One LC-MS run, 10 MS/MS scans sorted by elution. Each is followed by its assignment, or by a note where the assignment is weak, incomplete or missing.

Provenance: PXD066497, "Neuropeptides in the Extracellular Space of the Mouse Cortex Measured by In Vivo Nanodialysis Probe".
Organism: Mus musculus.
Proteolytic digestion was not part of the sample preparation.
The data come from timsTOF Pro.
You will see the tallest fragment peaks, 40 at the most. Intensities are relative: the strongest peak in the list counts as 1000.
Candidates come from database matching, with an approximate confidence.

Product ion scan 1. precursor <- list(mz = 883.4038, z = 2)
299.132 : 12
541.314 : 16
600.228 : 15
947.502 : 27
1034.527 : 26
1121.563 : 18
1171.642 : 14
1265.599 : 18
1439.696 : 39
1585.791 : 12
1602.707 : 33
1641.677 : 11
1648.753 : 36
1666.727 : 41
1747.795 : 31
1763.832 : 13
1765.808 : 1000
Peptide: YYSSGSSSPTHAKSAHV, fairly confident, 90%
Theoretical neutral mass: 1764.8067 Da
Source protein: Claudin-11 (Cldn11, Q60771)
Precursor neutral mass: 1764.793 Da
Annotation:
299.132 : 12 (unassigned)
541.314 : 16 (y5+)
600.228 : 15 (unassigned)
947.502 : 27 (y9+)
1034.527 : 26 (y10+)
1121.563 : 18 (y11+)
1171.642 : 14 (unassigned)
1265.599 : 18 (y13+)
1439.696 : 39 (y15+)
1585.791 : 12 (unassigned)
1602.707 : 33 (unassigned)
1641.677 : 11 (unassigned)
1648.753 : 36 (b16+)
1666.727 : 41 (unassigned)
1747.795 : 31 (unassigned)
1763.832 : 13 (unassigned)
1765.808 : 1000 (prec+)

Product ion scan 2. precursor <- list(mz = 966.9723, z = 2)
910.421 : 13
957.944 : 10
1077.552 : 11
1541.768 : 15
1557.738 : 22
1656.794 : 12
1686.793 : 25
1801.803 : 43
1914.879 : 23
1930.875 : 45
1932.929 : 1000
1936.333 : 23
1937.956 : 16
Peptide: LYDATYETKESKKEDL, fairly confident, 90%
Theoretical neutral mass: 1931.9364 Da
Precursor neutral mass: 1931.930 Da
Annotation:
910.421 : 13 (y15++)
957.944 : 10 (unassigned)
1077.552 : 11 (unassigned)
1541.768 : 15 (y13+)
1557.738 : 22 (unassigned)
1656.794 : 12 (y14+)
1686.793 : 25 (b14+)
1801.803 : 43 (unassigned)
1914.879 : 23 (unassigned)
1930.875 : 45 (unassigned)
1932.929 : 1000 (unassigned)
1936.333 : 23 (unassigned)
1937.956 : 16 (unassigned)

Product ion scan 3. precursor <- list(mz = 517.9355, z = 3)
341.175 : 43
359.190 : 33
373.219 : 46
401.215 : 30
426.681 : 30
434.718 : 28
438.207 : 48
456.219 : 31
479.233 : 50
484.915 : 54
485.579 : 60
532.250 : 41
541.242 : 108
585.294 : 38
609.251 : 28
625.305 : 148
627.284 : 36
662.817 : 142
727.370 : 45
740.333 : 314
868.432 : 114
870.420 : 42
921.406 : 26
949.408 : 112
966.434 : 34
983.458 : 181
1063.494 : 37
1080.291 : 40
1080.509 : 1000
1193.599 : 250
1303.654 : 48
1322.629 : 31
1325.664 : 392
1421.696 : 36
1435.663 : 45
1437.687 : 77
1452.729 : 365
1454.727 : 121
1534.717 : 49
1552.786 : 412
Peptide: VKMLPDKDCRYAL, confident, 99%
Theoretical neutral mass: 1550.7949 Da
Source protein: Cofilin-1 (Cfl1, P18760)
Precursor neutral mass: 1550.785 Da
Annotation:
341.175 : 43 (unassigned)
359.190 : 33 (unassigned)
373.219 : 46 (unassigned)
401.215 : 30 (unassigned)
426.681 : 30 (unassigned)
434.718 : 28 (y7++)
438.207 : 48 (unassigned)
456.219 : 31 (unassigned)
479.233 : 50 (unassigned)
484.915 : 54 (y12+++)
485.579 : 60 (unassigned)
532.250 : 41 (y9-NH3++)
541.242 : 108 (unassigned)
585.294 : 38 (b10-NH3++)
609.251 : 28 (unassigned)
625.305 : 148 (y5+)
627.284 : 36 (unassigned)
662.817 : 142 (y11++)
727.370 : 45 (unassigned)
740.333 : 314 (y6+)
868.432 : 114 (y7+)
870.420 : 42 (unassigned)
921.406 : 26 (unassigned)
949.408 : 112 (unassigned)
966.434 : 34 (y8-NH3+)
983.458 : 181 (y8+)
1063.494 : 37 (y9-NH3+)
1080.291 : 40 (unassigned)
1080.509 : 1000 (y9+)
1193.599 : 250 (y10+)
1303.654 : 48 (unassigned)
1322.629 : 31 (unassigned)
1325.664 : 392 (unassigned)
1421.696 : 36 (unassigned)
1435.663 : 45 (unassigned)
1437.687 : 77 (unassigned)
1452.729 : 365 (y12+)
1454.727 : 121 (unassigned)
1534.717 : 49 (unassigned)
1552.786 : 412 (unassigned)

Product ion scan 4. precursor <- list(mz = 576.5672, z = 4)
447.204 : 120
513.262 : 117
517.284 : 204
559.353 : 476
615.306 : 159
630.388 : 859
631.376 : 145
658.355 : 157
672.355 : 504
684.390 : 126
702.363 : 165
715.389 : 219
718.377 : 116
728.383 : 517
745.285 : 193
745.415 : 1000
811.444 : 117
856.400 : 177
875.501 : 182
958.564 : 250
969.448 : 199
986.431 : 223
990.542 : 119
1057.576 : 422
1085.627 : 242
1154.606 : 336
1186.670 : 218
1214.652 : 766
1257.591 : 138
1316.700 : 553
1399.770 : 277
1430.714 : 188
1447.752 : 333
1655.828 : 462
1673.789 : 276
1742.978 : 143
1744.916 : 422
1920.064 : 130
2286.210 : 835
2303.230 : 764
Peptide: STRRMLQLVEESKDAGIRTL, fairly confident, 90%
Theoretical neutral mass: 2302.2427 Da
Source protein: Synaptosomal-associated protein 25 (Snap25, P60879)
Precursor neutral mass: 2302.240 Da
Annotation:
447.204 : 120 (unassigned)
513.262 : 117 (unassigned)
517.284 : 204 (unassigned)
559.353 : 476 (y5+)
615.306 : 159 (b5-NH3+)
630.388 : 859 (y6+)
631.376 : 145 (unassigned)
658.355 : 157 (unassigned)
672.355 : 504 (b11++)
684.390 : 126 (unassigned)
702.363 : 165 (unassigned)
715.389 : 219 (unassigned)
718.377 : 116 (unassigned)
728.383 : 517 (b6-NH3+)
745.285 : 193 (unassigned)
745.415 : 1000 (b6+)
811.444 : 117 (unassigned)
856.400 : 177 (unassigned)
875.501 : 182 (unassigned)
958.564 : 250 (unassigned)
969.448 : 199 (unassigned)
986.431 : 223 (unassigned)
990.542 : 119 (unassigned)
1057.576 : 422 (unassigned)
1085.627 : 242 (b9+)
1154.606 : 336 (unassigned)
1186.670 : 218 (a10+)
1214.652 : 766 (b10+)
1257.591 : 138 (unassigned)
1316.700 : 553 (unassigned)
1399.770 : 277 (unassigned)
1430.714 : 188 (b12+)
1447.752 : 333 (unassigned)
1655.828 : 462 (b14-H2O+)
1673.789 : 276 (unassigned)
1742.978 : 143 (unassigned)
1744.916 : 422 (b15+)
1920.064 : 130 (unassigned)
2286.210 : 835 (unassigned)
2303.230 : 764 (prec+)

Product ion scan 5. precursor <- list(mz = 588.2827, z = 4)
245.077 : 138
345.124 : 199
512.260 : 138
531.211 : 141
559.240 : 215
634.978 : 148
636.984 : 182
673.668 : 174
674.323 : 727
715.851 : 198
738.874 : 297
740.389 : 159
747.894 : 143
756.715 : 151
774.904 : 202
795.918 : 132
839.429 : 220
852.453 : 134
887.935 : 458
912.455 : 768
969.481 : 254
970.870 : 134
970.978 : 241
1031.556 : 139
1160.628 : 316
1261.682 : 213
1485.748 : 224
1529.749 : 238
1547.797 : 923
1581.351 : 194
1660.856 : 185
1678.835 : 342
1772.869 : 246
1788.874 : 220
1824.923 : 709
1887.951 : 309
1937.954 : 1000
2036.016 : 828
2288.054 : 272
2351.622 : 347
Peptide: DEAPNFEANTTIGRIRFHDF, fairly confident, 90%
Theoretical neutral mass: 2349.1138 Da
Source protein: Peroxiredoxin-6 (Prdx6, O08709)
Precursor neutral mass: 2349.102 Da
Annotation:
245.077 : 138 (b2+)
345.124 : 199 (unassigned)
512.260 : 138 (unassigned)
531.211 : 141 (unassigned)
559.240 : 215 (unassigned)
634.978 : 148 (unassigned)
636.984 : 182 (unassigned)
673.668 : 174 (unassigned)
674.323 : 727 (unassigned)
715.851 : 198 (unassigned)
738.874 : 297 (unassigned)
740.389 : 159 (unassigned)
747.894 : 143 (unassigned)
756.715 : 151 (unassigned)
774.904 : 202 (unassigned)
795.918 : 132 (unassigned)
839.429 : 220 (unassigned)
852.453 : 134 (unassigned)
887.935 : 458 (unassigned)
912.455 : 768 (y15++)
969.481 : 254 (y16++)
970.870 : 134 (unassigned)
970.978 : 241 (unassigned)
1031.556 : 139 (unassigned)
1160.628 : 316 (y9+)
1261.682 : 213 (y10+)
1485.748 : 224 (unassigned)
1529.749 : 238 (unassigned)
1547.797 : 923 (y13+)
1581.351 : 194 (unassigned)
1660.856 : 185 (unassigned)
1678.835 : 342 (unassigned)
1772.869 : 246 (unassigned)
1788.874 : 220 (unassigned)
1824.923 : 709 (unassigned)
1887.951 : 309 (unassigned)
1937.954 : 1000 (y16+)
2036.016 : 828 (unassigned)
2288.054 : 272 (unassigned)
2351.622 : 347 (unassigned)

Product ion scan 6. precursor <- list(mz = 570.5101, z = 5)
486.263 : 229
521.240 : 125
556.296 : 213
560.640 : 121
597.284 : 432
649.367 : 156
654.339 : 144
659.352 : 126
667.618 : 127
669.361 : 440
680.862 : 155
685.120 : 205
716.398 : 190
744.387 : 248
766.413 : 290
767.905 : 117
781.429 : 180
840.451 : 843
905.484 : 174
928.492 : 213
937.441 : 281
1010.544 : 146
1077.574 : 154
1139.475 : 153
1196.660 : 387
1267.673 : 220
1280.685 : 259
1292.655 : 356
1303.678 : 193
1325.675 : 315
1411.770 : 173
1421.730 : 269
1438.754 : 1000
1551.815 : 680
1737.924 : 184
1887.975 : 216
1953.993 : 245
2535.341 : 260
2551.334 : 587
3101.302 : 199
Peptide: [+42.0106]-AALTRNPQFQKLLEWHRANSANLK, fairly confident, 90%
Theoretical neutral mass: 2847.5256 Da
Precursor neutral mass: 2847.514 Da
Annotation:
486.263 : 229 (unassigned)
521.240 : 125 (unassigned)
556.296 : 213 (unassigned)
560.640 : 121 (y14+++)
597.284 : 432 (unassigned)
649.367 : 156 (b11++)
654.339 : 144 (y11-H2O++)
659.352 : 126 (b16+++)
667.618 : 127 (unassigned)
669.361 : 440 (b6+)
680.862 : 155 (unassigned)
685.120 : 205 (unassigned)
716.398 : 190 (unassigned)
744.387 : 248 (unassigned)
766.413 : 290 (b7+)
767.905 : 117 (y13-NH3++)
781.429 : 180 (unassigned)
840.451 : 843 (y14++)
905.484 : 174 (unassigned)
928.492 : 213 (unassigned)
937.441 : 281 (unassigned)
1010.544 : 146 (y9+)
1077.574 : 154 (unassigned)
1139.475 : 153 (unassigned)
1196.660 : 387 (unassigned)
1267.673 : 220 (y21-NH3++)
1280.685 : 259 (b11-NH3+)
1292.655 : 356 (unassigned)
1303.678 : 193 (unassigned)
1325.675 : 315 (y11+)
1411.770 : 173 (unassigned)
1421.730 : 269 (y12-NH3+)
1438.754 : 1000 (y12+)
1551.815 : 680 (y13+)
1737.924 : 184 (unassigned)
1887.975 : 216 (unassigned)
1953.993 : 245 (unassigned)
2535.341 : 260 (unassigned)
2551.334 : 587 (y21+)
3101.302 : 199 (unassigned)

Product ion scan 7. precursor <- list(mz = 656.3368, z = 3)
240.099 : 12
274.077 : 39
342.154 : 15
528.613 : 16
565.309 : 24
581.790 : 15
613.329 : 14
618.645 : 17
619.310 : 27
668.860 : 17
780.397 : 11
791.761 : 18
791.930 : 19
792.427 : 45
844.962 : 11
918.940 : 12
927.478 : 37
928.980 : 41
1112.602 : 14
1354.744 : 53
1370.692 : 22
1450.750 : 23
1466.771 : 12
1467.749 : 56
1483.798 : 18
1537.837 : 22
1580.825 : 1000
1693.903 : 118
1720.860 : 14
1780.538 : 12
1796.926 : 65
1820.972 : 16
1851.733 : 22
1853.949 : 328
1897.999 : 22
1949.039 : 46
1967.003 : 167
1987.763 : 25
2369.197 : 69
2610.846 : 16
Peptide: [+42.0106]-AGCIPEEKTYRRFLEL, fairly confident, 90%
Theoretical neutral mass: 1965.9982 Da
Source protein: Protein phosphatase 1E (Ppm1e, Q80TL0)
Precursor neutral mass: 1965.989 Da
Annotation:
240.099 : 12 (unassigned)
274.077 : 39 (unassigned)
342.154 : 15 (unassigned)
528.613 : 16 (unassigned)
565.309 : 24 (y13+++)
581.790 : 15 (unassigned)
613.329 : 14 (unassigned)
618.645 : 17 (unassigned)
619.310 : 27 (unassigned)
668.860 : 17 (y10-H2O++)
780.397 : 11 (unassigned)
791.761 : 18 (unassigned)
791.930 : 19 (unassigned)
792.427 : 45 (unassigned)
844.962 : 11 (unassigned)
918.940 : 12 (unassigned)
927.478 : 37 (y15++)
928.980 : 41 (unassigned)
1112.602 : 14 (unassigned)
1354.744 : 53 (y10+)
1370.692 : 22 (unassigned)
1450.750 : 23 (unassigned)
1466.771 : 12 (y11-NH3+)
1467.749 : 56 (unassigned)
1483.798 : 18 (y11+)
1537.837 : 22 (unassigned)
1580.825 : 1000 (y12+)
1693.903 : 118 (y13+)
1720.860 : 14 (unassigned)
1780.538 : 12 (unassigned)
1796.926 : 65 (y14+)
1820.972 : 16 (unassigned)
1851.733 : 22 (unassigned)
1853.949 : 328 (y15+)
1897.999 : 22 (unassigned)
1949.039 : 46 (unassigned)
1967.003 : 167 (prec+)
1987.763 : 25 (unassigned)
2369.197 : 69 (unassigned)
2610.846 : 16 (unassigned)

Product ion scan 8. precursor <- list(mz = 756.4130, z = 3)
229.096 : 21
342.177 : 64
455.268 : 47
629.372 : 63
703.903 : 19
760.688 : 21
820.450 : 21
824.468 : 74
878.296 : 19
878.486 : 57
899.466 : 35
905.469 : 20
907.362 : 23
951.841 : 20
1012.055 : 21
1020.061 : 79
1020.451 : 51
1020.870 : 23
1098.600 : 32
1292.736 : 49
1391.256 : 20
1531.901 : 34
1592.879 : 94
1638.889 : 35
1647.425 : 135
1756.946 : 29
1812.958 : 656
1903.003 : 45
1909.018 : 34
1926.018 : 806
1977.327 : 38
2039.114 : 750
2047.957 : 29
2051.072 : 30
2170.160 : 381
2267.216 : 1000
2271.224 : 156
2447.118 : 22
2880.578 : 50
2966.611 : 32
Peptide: PMILGYWNVRGLTHPIRML, fairly confident, 90%
Theoretical neutral mass: 2266.2231 Da
Source protein: Glutathione S-transferase Mu 1 (Gstm1, P10649)
Precursor neutral mass: 2266.217 Da
Annotation:
229.096 : 21 (b2+)
342.177 : 64 (b3+)
455.268 : 47 (b4+)
629.372 : 63 (y5+)
703.903 : 19 (y12++)
760.688 : 21 (unassigned)
820.450 : 21 (unassigned)
824.468 : 74 (unassigned)
878.296 : 19 (unassigned)
878.486 : 57 (y14++)
899.466 : 35 (unassigned)
905.469 : 20 (unassigned)
907.362 : 23 (unassigned)
951.841 : 20 (unassigned)
1012.055 : 21 (unassigned)
1020.061 : 79 (y17++)
1020.451 : 51 (unassigned)
1020.870 : 23 (unassigned)
1098.600 : 32 (unassigned)
1292.736 : 49 (y11+)
1391.256 : 20 (unassigned)
1531.901 : 34 (unassigned)
1592.879 : 94 (y13+)
1638.889 : 35 (b14+)
1647.425 : 135 (unassigned)
1756.946 : 29 (unassigned)
1812.958 : 656 (y15+)
1903.003 : 45 (unassigned)
1909.018 : 34 (y16-NH3+)
1926.018 : 806 (y16+)
1977.327 : 38 (unassigned)
2039.114 : 750 (y17+)
2047.957 : 29 (unassigned)
2051.072 : 30 (unassigned)
2170.160 : 381 (y18+)
2267.216 : 1000 (prec+)
2271.224 : 156 (unassigned)
2447.118 : 22 (unassigned)
2880.578 : 50 (unassigned)
2966.611 : 32 (unassigned)

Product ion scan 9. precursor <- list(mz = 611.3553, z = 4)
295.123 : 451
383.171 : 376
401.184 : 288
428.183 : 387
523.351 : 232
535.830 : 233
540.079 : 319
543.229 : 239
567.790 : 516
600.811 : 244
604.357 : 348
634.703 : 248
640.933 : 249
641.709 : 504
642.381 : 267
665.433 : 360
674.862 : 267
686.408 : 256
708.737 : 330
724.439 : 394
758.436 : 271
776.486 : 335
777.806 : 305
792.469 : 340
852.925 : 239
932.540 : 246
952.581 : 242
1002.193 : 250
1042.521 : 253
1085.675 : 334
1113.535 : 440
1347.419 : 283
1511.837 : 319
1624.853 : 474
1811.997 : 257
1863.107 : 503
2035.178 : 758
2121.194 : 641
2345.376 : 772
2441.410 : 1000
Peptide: PGGDTIFGKIIRKEIPAKIIFE, tentative, 60%
Precursor neutral mass: 2441.392 Da
Annotation:
295.123 : 451 (y2+)
383.171 : 376 (unassigned)
401.184 : 288 (unassigned)
428.183 : 387 (b5+)
523.351 : 232 (unassigned)
535.830 : 233 (unassigned)
540.079 : 319 (unassigned)
543.229 : 239 (unassigned)
567.790 : 516 (unassigned)
600.811 : 244 (unassigned)
604.357 : 348 (unassigned)
634.703 : 248 (unassigned)
640.933 : 249 (unassigned)
641.709 : 504 (unassigned)
642.381 : 267 (unassigned)
665.433 : 360 (unassigned)
674.862 : 267 (unassigned)
686.408 : 256 (unassigned)
708.737 : 330 (unassigned)
724.439 : 394 (unassigned)
758.436 : 271 (unassigned)
776.486 : 335 (y13-H2O++)
777.806 : 305 (unassigned)
792.469 : 340 (unassigned)
852.925 : 239 (unassigned)
932.540 : 246 (unassigned)
952.581 : 242 (unassigned)
1002.193 : 250 (unassigned)
1042.521 : 253 (unassigned)
1085.675 : 334 (unassigned)
1113.535 : 440 (unassigned)
1347.419 : 283 (unassigned)
1511.837 : 319 (unassigned)
1624.853 : 474 (unassigned)
1811.997 : 257 (unassigned)
1863.107 : 503 (unassigned)
2035.178 : 758 (b19+)
2121.194 : 641 (unassigned)
2345.376 : 772 (y21+)
2441.410 : 1000 (unassigned)

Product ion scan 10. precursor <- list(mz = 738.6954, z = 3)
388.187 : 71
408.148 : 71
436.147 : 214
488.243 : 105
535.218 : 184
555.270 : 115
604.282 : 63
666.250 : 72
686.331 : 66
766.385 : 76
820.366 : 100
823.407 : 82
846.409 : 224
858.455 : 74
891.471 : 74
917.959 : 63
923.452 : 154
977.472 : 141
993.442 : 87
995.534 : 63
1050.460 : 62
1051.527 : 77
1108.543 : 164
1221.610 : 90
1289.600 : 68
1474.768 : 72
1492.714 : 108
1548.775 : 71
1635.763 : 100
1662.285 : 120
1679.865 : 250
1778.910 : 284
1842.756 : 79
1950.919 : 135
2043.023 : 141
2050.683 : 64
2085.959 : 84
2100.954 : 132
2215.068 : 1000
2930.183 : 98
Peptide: [+42.0106]-MDFVMKQALGGATKDMGKML, fairly confident, 90%
Theoretical neutral mass: 2213.0717 Da
Source protein: Complexin-2 (Cplx2, P84086)
Precursor neutral mass: 2213.064 Da
Annotation:
388.187 : 71 (unassigned)
408.148 : 71 (a3+)
436.147 : 214 (b3+)
488.243 : 105 (unassigned)
535.218 : 184 (b4+)
555.270 : 115 (unassigned)
604.282 : 63 (unassigned)
666.250 : 72 (b5+)
686.331 : 66 (unassigned)
766.385 : 76 (y15-NH3++)
820.366 : 100 (unassigned)
823.407 : 82 (unassigned)
846.409 : 224 (unassigned)
858.455 : 74 (unassigned)
891.471 : 74 (unassigned)
917.959 : 63 (unassigned)
923.452 : 154 (y8+)
977.472 : 141 (y9-NH3+)
993.442 : 87 (b8+)
995.534 : 63 (unassigned)
1050.460 : 62 (unassigned)
1051.527 : 77 (y10+)
1108.543 : 164 (y11+)
1221.610 : 90 (y12+)
1289.600 : 68 (unassigned)
1474.768 : 72 (unassigned)
1492.714 : 108 (unassigned)
1548.775 : 71 (y15+)
1635.763 : 100 (b15+)
1662.285 : 120 (unassigned)
1679.865 : 250 (y16+)
1778.910 : 284 (y17+)
1842.756 : 79 (unassigned)
1950.919 : 135 (unassigned)
2043.023 : 141 (unassigned)
2050.683 : 64 (unassigned)
2085.959 : 84 (unassigned)
2100.954 : 132 (unassigned)
2215.068 : 1000 (unassigned)
2930.183 : 98 (unassigned)